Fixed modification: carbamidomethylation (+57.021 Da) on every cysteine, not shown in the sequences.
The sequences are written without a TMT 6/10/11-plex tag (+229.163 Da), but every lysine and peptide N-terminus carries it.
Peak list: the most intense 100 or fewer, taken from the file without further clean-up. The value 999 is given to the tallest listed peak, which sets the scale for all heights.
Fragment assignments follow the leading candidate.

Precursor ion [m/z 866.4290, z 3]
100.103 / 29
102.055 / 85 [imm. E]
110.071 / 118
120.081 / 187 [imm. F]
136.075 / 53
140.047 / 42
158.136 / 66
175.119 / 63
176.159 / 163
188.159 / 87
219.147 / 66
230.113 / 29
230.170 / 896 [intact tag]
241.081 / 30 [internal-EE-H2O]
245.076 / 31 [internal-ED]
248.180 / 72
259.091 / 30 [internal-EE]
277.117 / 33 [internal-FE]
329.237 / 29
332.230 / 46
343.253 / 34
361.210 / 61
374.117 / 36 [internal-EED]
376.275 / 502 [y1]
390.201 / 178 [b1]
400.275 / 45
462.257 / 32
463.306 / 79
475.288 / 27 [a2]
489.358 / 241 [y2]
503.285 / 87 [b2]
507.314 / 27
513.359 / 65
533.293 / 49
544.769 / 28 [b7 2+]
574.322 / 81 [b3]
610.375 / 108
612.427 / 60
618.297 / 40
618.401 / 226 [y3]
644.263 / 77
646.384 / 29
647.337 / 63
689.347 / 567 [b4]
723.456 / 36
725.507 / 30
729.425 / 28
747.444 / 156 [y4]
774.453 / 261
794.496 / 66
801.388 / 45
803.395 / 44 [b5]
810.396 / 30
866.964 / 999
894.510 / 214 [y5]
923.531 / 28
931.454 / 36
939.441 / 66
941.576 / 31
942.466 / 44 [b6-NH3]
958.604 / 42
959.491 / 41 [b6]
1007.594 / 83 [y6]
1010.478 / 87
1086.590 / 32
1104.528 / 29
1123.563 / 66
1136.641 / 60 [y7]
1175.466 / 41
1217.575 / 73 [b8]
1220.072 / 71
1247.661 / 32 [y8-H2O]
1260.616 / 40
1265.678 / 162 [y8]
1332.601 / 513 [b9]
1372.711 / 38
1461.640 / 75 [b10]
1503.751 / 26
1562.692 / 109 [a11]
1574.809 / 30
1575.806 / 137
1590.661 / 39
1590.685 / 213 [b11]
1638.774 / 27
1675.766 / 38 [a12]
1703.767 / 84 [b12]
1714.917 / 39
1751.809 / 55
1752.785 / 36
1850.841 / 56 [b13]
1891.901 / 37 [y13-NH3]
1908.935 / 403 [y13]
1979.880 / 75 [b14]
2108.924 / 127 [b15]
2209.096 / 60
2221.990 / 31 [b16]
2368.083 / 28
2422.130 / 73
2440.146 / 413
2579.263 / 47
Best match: CLAN[Deamidated]NREEDEEIFEELK
Probability: 0.99
Elemental formula: C105[13C]8H179N25[15N]2O40S
Monoisotopic mass: 2596.2732 Da
Precursor mass error: -3.1 ppm
Explained intensity: 56%
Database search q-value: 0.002
Protein match: ADF-H domain-containing protein (NEMVEDRAFT_v1g236760, A7RYS8)
Residues the ladder does not order: none

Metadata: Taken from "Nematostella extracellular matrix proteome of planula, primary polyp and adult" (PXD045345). The sample is from Nematostella vectensis. Conditions of this sample: material: decellularized mesoglea (extracellular matrix). Proteolytic enzyme: trypsin. MS/MS acquired on Q Exactive.